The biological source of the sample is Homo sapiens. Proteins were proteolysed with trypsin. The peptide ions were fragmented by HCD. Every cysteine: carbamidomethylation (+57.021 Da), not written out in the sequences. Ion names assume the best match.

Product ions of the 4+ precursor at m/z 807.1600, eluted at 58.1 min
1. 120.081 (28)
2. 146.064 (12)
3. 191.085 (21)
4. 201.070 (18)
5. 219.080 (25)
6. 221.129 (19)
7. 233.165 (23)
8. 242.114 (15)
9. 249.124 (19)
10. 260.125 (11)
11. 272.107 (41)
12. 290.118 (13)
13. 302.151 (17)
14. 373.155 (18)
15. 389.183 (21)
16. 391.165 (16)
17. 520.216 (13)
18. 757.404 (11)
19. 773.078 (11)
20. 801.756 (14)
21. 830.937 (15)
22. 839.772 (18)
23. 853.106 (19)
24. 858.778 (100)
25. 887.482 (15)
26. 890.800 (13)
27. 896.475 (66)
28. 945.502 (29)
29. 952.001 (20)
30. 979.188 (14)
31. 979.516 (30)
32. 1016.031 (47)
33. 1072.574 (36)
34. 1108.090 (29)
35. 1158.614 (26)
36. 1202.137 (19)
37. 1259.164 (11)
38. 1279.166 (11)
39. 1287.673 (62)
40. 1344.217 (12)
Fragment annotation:
| m/z | ion |
|---|---|
| 858.778 | y22^3 |
| 896.475 | y23^3 |
| 1287.673 | y22^2 |
| 1016.031 | y16^2 |
| 272.107 | b3-H2O |
| 1072.574 | y17^2 |
| 979.516 | y25^3 isotope |
| 1108.090 | y18^2 |
| 945.502 | y24^3 |
| 120.081 | F immonium |
| 1158.614 | y19^2 |
| 219.080 | b2 |
| 191.085 | a2 |
| 952.001 | y15^2 |
| 249.124 | int. TF |
| 221.129 | int. TF-CO |
| 1202.137 | y20^2 |
| 201.070 | b2-H2O |
| 373.155 | b4-H2O |
| 839.772 | y21^3 |
| 391.165 | b4 |
| 830.937 | y13^2 |
| 887.482 | y14^2 |
| 242.114 | int. SAT-H2O |
| 979.188 | y25^3 |
| 801.756 | y20^3 |
| 290.118 | b3 |
| 1344.217 | y23^2 |
| 260.125 | int. SAT |
| 757.404 | y12^2 |
| 1259.164 | y21^2 |
Sequence: MSATFIGNSTAIQELFKRISEQFTAMFR isolated at M+1
Match probability: 0.90
Mods: none
Backbone bonds with an ion: 15 of 27
Observed mass: 3224.611 Da (M+1 peak)